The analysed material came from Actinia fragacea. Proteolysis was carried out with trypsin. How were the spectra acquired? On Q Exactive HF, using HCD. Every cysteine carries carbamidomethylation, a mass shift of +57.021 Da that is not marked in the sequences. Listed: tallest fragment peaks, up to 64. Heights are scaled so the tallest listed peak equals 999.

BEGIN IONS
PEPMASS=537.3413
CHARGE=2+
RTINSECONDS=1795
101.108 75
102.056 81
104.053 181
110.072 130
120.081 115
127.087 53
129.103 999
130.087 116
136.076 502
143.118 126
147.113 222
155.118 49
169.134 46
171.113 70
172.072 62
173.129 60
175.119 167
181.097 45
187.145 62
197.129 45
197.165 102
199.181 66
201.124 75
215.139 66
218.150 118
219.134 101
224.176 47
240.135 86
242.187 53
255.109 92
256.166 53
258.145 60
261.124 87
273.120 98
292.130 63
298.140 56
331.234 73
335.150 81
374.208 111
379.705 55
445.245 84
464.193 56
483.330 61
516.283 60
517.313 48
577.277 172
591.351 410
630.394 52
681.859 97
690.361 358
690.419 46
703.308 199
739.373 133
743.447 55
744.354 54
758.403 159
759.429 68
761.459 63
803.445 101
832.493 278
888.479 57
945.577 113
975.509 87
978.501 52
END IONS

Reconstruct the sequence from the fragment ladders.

The precursor's neutral mass is 1072.668 Da, given m/z 537.3413 and charge 2+.

y ions read from the C-terminal end; the starting point is water plus a proton (19.018):
y1 147.113: +128.095 = K
y2 218.150: +71.037 = A
y3 331.234: +113.084 = L/I
y5 591.351: +260.117 = a gap that may be L/I + M(+15.99), or P + Y (this step gives no order)
y6 690.419: +99.068 = V
y7 761.459: +71.040 = A
y8 832.493: +71.034 = A
y9 945.577: +113.084 = L/I
Subtracting the last y ion from MH+: 128.10 = K

Take a proton (1.007) as the start and read the b series from the N-terminus:
b2 242.187: +241.180 = a gap that may be K + L/I (this step gives no order)
b 483.330: +241.143 = a gap that may be L/I + Q (this step gives no order)
b 743.447: +260.117 = a gap that may be L/I + M(+15.99), or P + Y (this step gives no order)
From: last b ion; to: whole peptide (MH+ - H2O); difference: 312.22 = possibly R + R

Combined: KLAAV<260.117>LAK. These steps give only the mass of each gap. Mass does not tell L from I, so L stands for either.

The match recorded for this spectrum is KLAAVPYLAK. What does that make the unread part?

- PY: calculated 260.116, observed 260.117
The peptide's calculated mass is 1072.664 Da.

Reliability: very strong
Fragment matches: y1-18 129.103 | imm Y 136.076 | y5 591.351 | y8 832.493 | y1 147.113 | y2 218.150 | y1-17 130.087 | y9 945.577 | int(PYL) 374.208 | int(PYLA) 445.245 | a1 101.108 | y2-17 201.124 | y3 331.234 | y7 761.459 | b5 483.330 | b7 743.447 | b2 242.187 | int(LAA) 256.166 | b2-18 224.176 | y6 690.419